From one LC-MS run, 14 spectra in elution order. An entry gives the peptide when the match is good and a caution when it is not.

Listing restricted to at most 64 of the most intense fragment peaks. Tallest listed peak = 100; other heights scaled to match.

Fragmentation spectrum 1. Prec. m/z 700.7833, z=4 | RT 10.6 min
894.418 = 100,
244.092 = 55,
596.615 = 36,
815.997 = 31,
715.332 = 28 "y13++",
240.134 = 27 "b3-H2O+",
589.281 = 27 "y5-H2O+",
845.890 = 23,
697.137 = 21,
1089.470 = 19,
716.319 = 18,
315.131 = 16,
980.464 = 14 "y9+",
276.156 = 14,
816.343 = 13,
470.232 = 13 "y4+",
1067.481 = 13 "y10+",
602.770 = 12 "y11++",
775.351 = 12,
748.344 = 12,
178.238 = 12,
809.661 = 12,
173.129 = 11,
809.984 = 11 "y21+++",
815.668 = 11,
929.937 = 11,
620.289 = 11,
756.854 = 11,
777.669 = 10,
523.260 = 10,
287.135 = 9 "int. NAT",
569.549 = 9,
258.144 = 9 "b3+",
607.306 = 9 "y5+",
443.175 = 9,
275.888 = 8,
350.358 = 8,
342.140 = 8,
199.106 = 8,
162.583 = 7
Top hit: GSLDS[+79.9663]DNDDEKDPQHSSNATHHADK - 70%; else GS[+79.9663]LDSDNDDEKDPQHSSNATHHADK - 15%
The doubt is over which residue is modified.

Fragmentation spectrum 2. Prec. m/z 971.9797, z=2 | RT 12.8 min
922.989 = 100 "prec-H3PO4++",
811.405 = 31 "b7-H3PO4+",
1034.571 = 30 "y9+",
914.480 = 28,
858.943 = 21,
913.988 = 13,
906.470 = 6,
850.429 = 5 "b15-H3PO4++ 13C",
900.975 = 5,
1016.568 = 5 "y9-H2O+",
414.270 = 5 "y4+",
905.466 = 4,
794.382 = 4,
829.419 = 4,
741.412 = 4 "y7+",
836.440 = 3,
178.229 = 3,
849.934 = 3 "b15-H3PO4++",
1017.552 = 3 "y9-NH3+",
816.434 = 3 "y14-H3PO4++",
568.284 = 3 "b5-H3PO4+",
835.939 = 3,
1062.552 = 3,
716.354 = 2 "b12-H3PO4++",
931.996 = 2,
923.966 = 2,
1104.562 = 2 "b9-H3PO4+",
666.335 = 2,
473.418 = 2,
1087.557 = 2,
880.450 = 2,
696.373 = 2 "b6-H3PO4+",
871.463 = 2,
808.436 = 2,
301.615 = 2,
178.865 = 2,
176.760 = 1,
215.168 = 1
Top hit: NVS[+79.9663]ERKDHRPETPGIK - 90%
Modified residues: phosphorylation on S3
Calculated mass: 1941.9422 Da
Backbone bonds with an ion: 3 of 15

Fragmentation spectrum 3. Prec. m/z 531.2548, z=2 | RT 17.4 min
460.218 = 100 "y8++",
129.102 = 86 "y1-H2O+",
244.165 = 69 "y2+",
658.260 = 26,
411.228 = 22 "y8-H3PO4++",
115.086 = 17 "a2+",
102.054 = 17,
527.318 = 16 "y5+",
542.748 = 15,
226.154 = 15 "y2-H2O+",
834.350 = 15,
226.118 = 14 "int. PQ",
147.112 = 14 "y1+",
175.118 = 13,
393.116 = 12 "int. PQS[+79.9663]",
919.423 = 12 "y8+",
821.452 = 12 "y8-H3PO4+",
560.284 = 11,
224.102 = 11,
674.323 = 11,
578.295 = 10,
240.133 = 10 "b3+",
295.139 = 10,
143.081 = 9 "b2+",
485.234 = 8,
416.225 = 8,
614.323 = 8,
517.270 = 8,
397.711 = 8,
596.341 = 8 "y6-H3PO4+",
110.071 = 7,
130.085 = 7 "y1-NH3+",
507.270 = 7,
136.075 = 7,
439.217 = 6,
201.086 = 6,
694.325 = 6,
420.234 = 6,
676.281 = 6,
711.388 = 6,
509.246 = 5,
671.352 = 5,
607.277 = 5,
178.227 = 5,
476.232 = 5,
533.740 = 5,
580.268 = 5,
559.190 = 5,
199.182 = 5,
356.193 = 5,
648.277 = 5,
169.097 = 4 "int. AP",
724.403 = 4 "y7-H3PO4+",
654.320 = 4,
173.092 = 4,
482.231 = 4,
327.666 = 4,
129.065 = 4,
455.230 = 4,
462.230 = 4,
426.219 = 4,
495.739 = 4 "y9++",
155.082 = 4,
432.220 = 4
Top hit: AAPQS[+79.9663]PSVPK - 95%
Modified residues: phosphorylation on S5
Calculated mass: 1060.4954 Da
Backbone bonds with an ion: 6 of 9

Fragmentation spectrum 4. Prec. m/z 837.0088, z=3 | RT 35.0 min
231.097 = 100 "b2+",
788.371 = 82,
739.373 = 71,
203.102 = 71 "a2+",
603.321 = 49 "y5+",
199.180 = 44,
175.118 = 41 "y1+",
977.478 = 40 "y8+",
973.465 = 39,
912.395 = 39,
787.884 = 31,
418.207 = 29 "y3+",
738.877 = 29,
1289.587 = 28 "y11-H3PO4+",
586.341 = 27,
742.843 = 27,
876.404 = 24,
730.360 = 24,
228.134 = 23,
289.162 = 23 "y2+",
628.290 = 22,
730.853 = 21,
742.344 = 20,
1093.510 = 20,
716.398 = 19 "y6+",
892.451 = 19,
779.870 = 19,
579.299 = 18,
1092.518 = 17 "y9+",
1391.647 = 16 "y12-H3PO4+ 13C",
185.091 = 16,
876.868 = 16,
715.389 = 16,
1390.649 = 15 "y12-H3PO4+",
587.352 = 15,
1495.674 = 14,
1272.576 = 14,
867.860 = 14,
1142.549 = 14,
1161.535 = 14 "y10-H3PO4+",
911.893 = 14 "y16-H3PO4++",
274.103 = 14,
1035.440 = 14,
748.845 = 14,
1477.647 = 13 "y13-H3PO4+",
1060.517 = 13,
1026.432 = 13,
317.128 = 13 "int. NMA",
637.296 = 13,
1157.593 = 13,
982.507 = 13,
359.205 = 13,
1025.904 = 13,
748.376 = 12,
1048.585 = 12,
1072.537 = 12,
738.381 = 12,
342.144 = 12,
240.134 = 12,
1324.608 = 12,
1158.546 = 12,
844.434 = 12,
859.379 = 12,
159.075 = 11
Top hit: TELNMAC[+57.0215]NSTQS[+79.9663]DTC[+57.0215]LGKENR - 95%
Modified residues: carbamidomethylation on C7, phosphorylation on S12 and carbamidomethylation on C15
Calculated mass: 2508.0080 Da
Backbone bonds with an ion: 8 of 20

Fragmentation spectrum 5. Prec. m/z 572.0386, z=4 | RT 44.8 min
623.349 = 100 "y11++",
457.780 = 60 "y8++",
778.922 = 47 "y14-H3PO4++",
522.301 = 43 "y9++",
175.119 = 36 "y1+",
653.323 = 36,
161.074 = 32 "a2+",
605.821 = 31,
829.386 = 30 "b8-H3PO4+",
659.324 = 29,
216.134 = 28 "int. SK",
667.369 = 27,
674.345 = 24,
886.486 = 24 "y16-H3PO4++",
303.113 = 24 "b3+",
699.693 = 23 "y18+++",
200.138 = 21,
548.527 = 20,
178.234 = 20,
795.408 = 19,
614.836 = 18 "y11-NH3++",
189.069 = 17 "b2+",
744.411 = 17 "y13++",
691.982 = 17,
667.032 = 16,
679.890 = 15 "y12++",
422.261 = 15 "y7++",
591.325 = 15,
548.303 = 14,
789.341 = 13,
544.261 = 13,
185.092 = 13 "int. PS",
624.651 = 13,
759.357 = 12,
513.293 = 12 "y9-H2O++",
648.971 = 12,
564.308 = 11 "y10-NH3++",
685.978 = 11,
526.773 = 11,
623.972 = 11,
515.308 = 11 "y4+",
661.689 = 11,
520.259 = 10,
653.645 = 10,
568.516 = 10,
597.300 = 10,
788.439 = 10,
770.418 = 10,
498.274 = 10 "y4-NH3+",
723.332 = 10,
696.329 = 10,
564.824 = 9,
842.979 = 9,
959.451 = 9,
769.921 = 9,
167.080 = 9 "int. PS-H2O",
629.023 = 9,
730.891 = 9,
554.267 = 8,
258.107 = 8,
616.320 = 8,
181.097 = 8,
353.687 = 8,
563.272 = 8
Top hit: GMNISKS[+79.9663]EITTEASLKPSRR - 95%
Modified residues: phosphorylation on S7
Calculated mass: 2284.1246 Da
Backbone bonds with an ion: 10 of 19

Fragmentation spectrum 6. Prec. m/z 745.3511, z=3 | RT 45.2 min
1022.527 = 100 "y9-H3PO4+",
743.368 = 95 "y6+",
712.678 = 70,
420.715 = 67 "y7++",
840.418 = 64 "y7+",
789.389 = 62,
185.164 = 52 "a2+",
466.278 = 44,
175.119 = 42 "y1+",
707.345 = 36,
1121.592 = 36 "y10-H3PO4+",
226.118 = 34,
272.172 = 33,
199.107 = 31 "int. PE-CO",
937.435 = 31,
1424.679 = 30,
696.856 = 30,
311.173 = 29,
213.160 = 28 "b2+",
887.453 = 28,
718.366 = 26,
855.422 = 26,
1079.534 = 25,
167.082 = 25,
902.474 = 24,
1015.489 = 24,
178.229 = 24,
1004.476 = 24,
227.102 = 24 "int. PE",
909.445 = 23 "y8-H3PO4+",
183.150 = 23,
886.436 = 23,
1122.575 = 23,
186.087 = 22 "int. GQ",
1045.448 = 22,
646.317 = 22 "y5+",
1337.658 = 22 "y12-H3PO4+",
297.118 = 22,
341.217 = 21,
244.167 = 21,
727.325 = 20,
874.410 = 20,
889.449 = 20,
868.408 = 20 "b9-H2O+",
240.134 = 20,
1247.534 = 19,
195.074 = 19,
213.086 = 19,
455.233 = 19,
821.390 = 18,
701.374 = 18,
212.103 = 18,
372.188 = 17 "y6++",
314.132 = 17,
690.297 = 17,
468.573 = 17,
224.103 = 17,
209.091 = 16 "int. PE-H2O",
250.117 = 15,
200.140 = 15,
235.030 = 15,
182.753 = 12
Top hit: IVEGQGQSSEVIS[+79.9663]PPEEVNR - 99%
Modified residues: phosphorylation on S13
Calculated mass: 2233.0264 Da
Backbone bonds with an ion: 5 of 19

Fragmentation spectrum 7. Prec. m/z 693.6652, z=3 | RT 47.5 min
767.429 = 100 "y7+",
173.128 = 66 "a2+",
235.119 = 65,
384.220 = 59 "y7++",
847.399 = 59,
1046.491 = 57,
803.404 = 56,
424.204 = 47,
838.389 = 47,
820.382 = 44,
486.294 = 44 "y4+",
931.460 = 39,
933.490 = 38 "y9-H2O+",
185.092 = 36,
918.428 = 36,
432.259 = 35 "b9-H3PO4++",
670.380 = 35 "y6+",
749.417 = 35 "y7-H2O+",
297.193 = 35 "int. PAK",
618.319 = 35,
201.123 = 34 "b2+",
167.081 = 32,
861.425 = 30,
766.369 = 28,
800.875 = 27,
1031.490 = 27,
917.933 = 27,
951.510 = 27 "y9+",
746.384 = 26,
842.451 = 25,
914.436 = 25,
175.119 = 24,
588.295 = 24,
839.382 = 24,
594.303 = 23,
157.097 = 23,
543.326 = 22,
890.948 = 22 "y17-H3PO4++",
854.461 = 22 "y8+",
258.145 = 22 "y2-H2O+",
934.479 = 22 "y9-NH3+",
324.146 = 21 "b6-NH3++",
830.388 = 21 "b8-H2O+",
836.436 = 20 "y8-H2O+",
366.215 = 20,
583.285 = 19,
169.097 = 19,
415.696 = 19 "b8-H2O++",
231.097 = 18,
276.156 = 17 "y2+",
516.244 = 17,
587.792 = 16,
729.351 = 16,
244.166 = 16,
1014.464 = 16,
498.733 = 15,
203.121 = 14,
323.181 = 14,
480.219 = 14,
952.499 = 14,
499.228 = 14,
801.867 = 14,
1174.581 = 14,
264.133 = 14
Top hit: LSPAKS[+79.9663]PSLS[+79.9663]PSPPSPIEK - 40%; else LSPAKS[+79.9663]PS[+79.9663]LSPSPPSPIEK - 25%; else LSPAKSPS[+79.9663]LS[+79.9663]PSPPSPIEK - 10%; else LSPAKS[+79.9663]PSLSPS[+79.9663]PPSPIEK - 5%; else other - 20%
The doubt is over which residue is modified.

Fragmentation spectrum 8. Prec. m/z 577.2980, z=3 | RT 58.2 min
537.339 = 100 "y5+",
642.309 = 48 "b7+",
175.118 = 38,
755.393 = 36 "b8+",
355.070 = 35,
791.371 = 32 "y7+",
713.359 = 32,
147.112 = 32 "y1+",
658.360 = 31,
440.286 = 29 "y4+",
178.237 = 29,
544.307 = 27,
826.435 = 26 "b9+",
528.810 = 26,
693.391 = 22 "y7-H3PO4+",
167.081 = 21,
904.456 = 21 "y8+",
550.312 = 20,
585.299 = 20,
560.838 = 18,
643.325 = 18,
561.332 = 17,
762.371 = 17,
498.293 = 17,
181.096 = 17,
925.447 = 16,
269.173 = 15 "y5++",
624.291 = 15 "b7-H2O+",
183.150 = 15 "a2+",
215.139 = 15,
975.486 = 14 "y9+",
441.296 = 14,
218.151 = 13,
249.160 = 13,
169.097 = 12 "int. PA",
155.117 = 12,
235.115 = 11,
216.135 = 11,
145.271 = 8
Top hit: LPAGSSELALSS[+79.9663]PPPVK - 60%; else LPAGSSELALS[+79.9663]SPPPVK - 30%
The doubt is over which residue is modified.

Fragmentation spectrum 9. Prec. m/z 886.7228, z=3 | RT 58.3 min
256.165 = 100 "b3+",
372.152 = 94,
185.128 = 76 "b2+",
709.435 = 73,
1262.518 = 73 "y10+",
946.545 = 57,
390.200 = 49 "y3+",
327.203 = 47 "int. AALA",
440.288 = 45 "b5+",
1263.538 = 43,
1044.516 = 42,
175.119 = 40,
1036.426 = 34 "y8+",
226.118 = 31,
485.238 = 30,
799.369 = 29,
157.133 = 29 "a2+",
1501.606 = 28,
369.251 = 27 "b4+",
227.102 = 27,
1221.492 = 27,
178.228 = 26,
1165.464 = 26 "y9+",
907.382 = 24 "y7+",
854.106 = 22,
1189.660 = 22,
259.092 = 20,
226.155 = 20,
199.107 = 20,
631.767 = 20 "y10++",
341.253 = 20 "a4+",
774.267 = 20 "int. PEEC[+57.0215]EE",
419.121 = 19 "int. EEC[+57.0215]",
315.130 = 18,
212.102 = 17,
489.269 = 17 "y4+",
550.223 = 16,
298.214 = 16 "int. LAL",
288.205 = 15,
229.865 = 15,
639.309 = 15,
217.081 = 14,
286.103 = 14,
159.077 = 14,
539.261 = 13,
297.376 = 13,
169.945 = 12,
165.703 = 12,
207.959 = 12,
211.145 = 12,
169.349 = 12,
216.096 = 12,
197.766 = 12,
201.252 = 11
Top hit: LAALALASSENSST[+79.9663]PEEC[+57.0215]EEVNEK - 20%; else LAALALAS[+79.9663]SENSSTPEEC[+57.0215]EEVNEK - 20%; else LAALALASSENS[+79.9663]STPEEC[+57.0215]EEVNEK - 20%; else LAALALASSENSS[+79.9663]TPEEC[+57.0215]EEVNEK - 15%; else other - 25%
The doubt is over which residue is modified.

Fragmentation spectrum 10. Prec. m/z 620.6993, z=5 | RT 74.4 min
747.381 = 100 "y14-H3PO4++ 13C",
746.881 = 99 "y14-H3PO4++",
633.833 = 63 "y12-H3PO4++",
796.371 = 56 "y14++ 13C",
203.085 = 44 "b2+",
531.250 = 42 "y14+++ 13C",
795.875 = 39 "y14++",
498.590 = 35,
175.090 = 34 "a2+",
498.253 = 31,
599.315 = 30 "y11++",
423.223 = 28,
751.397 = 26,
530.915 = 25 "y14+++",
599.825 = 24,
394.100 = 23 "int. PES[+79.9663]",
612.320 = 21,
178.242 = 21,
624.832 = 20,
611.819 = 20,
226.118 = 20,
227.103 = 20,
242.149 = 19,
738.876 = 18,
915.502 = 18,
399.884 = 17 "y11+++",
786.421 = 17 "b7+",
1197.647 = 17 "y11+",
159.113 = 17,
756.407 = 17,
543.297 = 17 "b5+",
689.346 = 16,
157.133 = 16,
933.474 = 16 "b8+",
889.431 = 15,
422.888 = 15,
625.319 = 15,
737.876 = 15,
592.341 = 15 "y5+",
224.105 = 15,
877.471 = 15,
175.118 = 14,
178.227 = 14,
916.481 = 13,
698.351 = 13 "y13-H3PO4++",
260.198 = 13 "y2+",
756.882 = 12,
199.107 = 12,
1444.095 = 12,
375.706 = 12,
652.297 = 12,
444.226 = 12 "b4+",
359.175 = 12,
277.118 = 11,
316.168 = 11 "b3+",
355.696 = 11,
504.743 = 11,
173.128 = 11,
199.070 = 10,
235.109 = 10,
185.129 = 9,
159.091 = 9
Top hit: MAIQVDKFNFESVPES[+79.9663]PGEKGHFANLK - 90%
Modified residues: phosphorylation on S16
Calculated mass: 3098.4573 Da
Backbone bonds with an ion: 10 of 26

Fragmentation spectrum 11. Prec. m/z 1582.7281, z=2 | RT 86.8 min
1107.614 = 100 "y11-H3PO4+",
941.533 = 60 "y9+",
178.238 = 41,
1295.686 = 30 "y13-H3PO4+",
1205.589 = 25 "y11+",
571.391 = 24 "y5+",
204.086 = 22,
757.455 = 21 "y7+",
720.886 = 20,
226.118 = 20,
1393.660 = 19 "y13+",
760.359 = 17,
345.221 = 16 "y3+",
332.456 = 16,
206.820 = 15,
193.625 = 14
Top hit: DTSSNDINGGVEPTPSTVSTPS[+79.9663]PSADLLGLR - 60%; else other - 40%

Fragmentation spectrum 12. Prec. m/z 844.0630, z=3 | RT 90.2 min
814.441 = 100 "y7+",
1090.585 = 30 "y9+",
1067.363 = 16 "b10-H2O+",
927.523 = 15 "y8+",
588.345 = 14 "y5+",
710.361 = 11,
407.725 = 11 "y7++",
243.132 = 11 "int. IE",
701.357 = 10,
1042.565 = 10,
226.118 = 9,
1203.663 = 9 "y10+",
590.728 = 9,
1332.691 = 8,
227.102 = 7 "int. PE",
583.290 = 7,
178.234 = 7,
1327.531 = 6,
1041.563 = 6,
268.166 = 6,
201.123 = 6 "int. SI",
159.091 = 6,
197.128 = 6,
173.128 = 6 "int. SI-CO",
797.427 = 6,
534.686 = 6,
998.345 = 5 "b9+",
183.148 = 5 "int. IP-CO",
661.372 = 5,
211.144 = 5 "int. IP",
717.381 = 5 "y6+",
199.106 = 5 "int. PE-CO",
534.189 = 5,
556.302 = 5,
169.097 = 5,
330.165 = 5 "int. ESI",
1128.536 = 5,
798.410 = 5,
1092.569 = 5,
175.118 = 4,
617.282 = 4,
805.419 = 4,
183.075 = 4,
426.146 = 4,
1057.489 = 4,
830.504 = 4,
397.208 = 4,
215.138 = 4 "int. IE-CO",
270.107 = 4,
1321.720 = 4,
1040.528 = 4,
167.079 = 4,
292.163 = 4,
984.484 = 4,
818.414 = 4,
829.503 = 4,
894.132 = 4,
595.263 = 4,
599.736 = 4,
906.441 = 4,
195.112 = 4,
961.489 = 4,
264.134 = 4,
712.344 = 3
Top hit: QNSATES[+79.9663]AESIEIYIPEAQTRL - 35%; else QNS[+79.9663]ATESAESIEIYIPEAQTRL - 30%; else QNSAT[+79.9663]ESAESIEIYIPEAQTRL - 20%; else other - 15%
The doubt is over which residue is modified.

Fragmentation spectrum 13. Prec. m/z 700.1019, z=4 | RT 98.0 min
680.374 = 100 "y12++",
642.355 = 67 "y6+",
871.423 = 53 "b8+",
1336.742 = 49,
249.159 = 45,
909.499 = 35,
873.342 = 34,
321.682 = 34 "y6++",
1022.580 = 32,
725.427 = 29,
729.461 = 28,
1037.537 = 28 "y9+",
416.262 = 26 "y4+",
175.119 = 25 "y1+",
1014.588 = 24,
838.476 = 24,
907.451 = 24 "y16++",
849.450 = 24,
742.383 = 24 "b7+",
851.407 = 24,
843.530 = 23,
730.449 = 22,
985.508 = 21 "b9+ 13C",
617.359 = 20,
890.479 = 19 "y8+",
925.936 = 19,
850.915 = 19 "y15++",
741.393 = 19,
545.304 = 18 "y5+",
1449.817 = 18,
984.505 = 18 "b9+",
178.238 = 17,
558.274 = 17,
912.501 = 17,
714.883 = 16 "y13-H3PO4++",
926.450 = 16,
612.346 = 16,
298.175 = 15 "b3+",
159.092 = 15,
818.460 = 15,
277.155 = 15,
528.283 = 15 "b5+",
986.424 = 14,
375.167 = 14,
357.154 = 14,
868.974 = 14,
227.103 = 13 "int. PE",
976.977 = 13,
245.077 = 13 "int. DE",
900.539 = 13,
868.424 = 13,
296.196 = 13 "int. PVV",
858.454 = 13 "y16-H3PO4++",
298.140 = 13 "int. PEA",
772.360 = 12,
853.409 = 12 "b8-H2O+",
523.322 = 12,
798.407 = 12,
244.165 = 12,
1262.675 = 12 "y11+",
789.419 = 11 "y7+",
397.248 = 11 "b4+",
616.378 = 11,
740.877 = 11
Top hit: TPVVMVDEILSSS[+79.9663]PPKFTFPEAGLR - 90%
Modified residues: phosphorylation on S13
Calculated mass: 2796.3809 Da
Backbone bonds with an ion: 16 of 24

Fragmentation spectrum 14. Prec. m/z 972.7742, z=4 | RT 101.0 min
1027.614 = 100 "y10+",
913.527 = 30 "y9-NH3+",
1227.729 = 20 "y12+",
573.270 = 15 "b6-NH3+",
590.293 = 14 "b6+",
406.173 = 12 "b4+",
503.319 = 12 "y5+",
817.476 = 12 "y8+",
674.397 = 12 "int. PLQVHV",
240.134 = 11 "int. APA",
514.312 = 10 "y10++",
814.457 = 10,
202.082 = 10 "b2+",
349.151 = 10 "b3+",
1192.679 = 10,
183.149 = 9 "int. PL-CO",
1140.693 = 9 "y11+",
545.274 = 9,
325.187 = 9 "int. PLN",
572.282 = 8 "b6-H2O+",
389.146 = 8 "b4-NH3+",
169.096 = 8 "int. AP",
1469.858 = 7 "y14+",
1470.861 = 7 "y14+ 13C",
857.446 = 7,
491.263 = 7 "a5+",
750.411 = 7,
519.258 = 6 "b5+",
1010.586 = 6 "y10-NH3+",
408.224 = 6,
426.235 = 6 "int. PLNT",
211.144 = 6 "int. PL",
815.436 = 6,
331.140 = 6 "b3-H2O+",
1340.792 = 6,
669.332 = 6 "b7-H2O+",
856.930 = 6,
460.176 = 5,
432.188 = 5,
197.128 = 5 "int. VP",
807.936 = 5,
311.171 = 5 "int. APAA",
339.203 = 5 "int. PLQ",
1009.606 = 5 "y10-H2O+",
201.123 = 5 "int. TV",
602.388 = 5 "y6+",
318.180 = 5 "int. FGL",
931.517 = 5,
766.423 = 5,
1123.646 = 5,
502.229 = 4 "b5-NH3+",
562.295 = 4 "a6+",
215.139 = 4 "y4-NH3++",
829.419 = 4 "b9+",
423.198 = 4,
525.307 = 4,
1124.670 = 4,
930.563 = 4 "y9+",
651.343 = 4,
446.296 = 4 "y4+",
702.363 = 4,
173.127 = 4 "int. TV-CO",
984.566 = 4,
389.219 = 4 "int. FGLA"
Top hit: NSFGLAPAAPLQVHVPLS[+79.9663]PNQTVEISLPLNTVGSVLK - 80%; else NSFGLAPAAPLQVHVPLSPNQT[+79.9663]VEISLPLNTVGSVLK - 5%
The doubt is over which residue is modified.

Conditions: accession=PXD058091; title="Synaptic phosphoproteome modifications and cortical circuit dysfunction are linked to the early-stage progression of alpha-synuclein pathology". Sample from Mus musculus. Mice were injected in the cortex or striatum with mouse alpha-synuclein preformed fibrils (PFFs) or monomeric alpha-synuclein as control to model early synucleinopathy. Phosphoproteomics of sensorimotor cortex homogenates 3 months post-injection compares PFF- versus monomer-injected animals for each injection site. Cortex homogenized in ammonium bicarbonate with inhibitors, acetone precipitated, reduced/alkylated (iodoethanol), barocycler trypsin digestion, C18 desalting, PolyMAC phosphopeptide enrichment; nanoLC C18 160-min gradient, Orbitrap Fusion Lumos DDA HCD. Conditions of this sample: strain: C57; material: sensorimotor cortex homogenate; treatment: alpha-synuclein preformed fibrils; time: 3 months post-injection; extract: phosphopeptide enrichment (PolyMAC). The digestion used trypsin. Peptides were fragmented with HCD and the spectra were recorded on Orbitrap Fusion Lumos.